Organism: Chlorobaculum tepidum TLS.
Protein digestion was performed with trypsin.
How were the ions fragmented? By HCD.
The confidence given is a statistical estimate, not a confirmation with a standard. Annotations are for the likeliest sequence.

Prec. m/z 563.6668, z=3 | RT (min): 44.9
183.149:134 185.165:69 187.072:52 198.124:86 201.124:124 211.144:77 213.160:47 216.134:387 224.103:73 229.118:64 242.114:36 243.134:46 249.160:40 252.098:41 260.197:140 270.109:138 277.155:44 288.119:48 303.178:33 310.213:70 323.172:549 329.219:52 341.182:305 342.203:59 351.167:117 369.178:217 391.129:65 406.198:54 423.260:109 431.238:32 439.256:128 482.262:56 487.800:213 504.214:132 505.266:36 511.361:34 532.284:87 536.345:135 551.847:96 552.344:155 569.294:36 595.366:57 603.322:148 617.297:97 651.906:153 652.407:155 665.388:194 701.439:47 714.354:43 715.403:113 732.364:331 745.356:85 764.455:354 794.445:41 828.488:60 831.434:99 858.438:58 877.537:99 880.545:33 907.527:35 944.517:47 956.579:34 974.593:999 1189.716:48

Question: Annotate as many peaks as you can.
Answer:
260.197	y2 +LK
423.260	y3 +Y
536.345	y4 +L
665.388	y5 +E
764.455	y6 +V
877.537	y7 +I
974.593	y8 +P
487.800	y8++
551.847	y9++ +K
1189.716	y10 +S
595.366	y10++
651.906	y11++ +L
701.439	y12++ +V
187.072	b2 +EG
288.119	b3 +T
715.403	b7
956.579	y8-H2O
270.109	b3-H2O
369.178	b4-H2O
482.262	b5-H2O
569.294	b6-H2O
794.445	b8-H2O
907.527	b9-H2O
183.149	internal-PI-CO
185.165	internal-VL-CO
198.124	internal-SK-H2O
201.124	internal-TV
211.144	internal-PI
213.160	internal-VL
216.134	internal-SK
229.118	internal-VE
243.134	internal-EL
249.160	internal-LY-CO
277.155	internal-LY
310.213	internal-PIV
329.219	internal-LSK
342.203	internal-IVE
406.198	internal-ELY
439.256	internal-PIVE
505.266	internal-VELY
552.344	internal-PIVEL
652.407	y11++ M+1

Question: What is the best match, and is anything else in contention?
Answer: EGTVLSKPIVELYLK
ID confidence: firm, 99%
Likely also present: M(ox)DQLIQLVEATQQR (3+, m/z 563.63): y2 303.178, b3 391.129, y3 431.238, b4 504.214, y4 532.284, y5 603.322, b5 617.297, y6 732.364, b6 745.356, y7 831.434, b7 858.438, y8 944.517